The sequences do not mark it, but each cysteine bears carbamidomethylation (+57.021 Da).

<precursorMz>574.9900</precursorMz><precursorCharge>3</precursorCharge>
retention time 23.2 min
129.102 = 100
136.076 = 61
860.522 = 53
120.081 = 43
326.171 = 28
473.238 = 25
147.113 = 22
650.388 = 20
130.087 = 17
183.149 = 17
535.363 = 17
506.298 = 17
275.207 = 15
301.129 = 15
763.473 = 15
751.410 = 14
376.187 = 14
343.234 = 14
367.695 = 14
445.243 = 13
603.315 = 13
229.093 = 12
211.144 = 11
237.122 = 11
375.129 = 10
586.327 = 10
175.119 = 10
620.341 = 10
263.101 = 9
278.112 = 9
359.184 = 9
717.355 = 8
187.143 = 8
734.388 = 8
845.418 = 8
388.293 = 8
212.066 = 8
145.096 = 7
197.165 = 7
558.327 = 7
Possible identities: {"KTLYNNQPIDFLKK via the M+1 peak": 0.90}
Formula: C80H128N20O22
From protein: Bleomycin hydrolase (BLMH, Q13867)
Location: 297-310
What each peak is:
mz,ion
120.081,immonium F
129.102,y1-H2O+
130.087,y1-NH3+
136.076,immonium Y
147.113,y1+
183.149,int(PI-CO)
211.144,int(PI)
229.093,int(NN)
263.101,int(DF)
275.207,y2+
278.112,int(YN)
326.171,int(PID)
343.234,b3+
359.184,b6-NH3++
367.695,b6++
376.187,int(IDF)
388.293,y3+
473.238,int(PIDF)
506.298,b4+
535.363,y4+
586.327,int(PIDFL)
603.315,b5-NH3+
620.341,b5+
650.388,y5+
717.355,b6-NH3+
734.388,b6+
763.473,y6+
845.418,b7-NH3+
860.522,y7+

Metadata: The biological material was derived from Homo sapiens. Conditions of this sample: material: lung tissue; clinical group: lung squamous cell carcinoma tumor; method: label-free LC-MS/MS, Q Exactive, basic reversed-phase fractionation; fraction: bRPLC fraction 06. Enzymatic digestion was performed using trypsin. Fragmentation method: HCD.